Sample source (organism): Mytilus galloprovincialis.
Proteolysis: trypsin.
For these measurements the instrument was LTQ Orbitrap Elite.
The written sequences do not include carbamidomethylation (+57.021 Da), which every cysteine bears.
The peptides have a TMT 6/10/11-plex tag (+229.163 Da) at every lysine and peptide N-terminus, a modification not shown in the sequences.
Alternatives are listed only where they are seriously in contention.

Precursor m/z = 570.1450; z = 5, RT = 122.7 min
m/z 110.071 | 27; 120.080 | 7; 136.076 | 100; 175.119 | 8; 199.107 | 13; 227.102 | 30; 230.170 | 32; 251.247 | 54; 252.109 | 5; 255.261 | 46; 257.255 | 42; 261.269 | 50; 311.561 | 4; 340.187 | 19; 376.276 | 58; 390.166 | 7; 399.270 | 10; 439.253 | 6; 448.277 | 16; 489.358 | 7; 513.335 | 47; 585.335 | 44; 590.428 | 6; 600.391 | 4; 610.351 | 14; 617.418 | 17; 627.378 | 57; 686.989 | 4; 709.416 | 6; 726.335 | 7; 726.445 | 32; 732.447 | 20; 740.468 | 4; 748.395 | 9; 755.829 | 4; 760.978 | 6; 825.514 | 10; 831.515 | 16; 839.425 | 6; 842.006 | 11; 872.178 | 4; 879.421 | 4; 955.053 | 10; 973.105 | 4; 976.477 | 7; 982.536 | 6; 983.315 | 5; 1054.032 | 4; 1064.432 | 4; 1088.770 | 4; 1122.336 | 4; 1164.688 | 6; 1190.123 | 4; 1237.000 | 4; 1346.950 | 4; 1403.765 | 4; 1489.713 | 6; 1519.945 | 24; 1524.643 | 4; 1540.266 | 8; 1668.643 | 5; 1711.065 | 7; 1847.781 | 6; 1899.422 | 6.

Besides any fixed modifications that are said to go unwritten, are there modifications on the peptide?
None to report.

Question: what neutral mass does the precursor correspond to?
2845.689 Da; that is (m/z − 1.00728) times 5.

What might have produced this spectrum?
KKEDFALYPELVVNHK
Estimated confidence: 99%

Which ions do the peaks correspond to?
110.071 imm(H)
120.080 imm(F)
136.076 imm(Y)
199.107 internal-PE-CO
227.102 internal-PE
230.170 intact tag
252.109 internal-NH
340.187 internal-PEL
376.276 y1
390.166 internal-YPE
439.253 internal-PELV
513.335 y2
610.351 y3-NH3
627.378 y3
709.416 y4-NH3
726.445 y4
825.514 y5
842.006 b8++
955.053 b10++
1164.688 y8
1519.945 b7